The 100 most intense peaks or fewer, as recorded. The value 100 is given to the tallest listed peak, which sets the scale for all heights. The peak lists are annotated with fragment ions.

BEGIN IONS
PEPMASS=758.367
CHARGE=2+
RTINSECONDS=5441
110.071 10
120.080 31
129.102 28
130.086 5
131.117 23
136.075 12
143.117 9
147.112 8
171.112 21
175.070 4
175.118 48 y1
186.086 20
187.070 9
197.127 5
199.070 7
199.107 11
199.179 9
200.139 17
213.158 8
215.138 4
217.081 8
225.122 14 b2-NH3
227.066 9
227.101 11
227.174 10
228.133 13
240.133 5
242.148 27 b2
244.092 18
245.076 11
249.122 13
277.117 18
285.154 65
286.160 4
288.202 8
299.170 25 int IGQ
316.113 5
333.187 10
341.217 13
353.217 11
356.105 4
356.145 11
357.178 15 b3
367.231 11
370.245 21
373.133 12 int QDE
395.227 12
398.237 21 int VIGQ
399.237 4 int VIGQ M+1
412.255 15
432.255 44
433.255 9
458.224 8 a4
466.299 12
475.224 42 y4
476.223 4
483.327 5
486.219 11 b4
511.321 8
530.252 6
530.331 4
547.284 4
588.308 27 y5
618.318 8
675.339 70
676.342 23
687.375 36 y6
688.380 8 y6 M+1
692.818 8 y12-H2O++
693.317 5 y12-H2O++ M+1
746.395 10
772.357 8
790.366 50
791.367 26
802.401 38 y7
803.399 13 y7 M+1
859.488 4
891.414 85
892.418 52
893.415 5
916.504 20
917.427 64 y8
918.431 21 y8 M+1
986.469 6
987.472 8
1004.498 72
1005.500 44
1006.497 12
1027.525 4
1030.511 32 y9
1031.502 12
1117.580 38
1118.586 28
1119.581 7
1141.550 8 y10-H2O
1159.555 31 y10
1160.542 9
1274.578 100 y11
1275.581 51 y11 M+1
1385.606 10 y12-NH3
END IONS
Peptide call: IQDEIDDVIGQDR [confident, 99%]
Chemical formula: C62H102N18O26; Share of listed intensity explained: 35%; Bond coverage: 9 of 12; From protein: CYP17A (MEDL_50300, A0A8S3TW66); Residues whose order the peaks leave open: I1-Q2, G10-D12

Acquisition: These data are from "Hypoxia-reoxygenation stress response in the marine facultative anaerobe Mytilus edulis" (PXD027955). Species of origin: Mytilus edulis. Conditions of this sample: material: digestive gland mitochondria; extract: phosphoprotein enrichment; treatment: normoxic control. Protease: trypsin. The measurements were made on Q Exactive.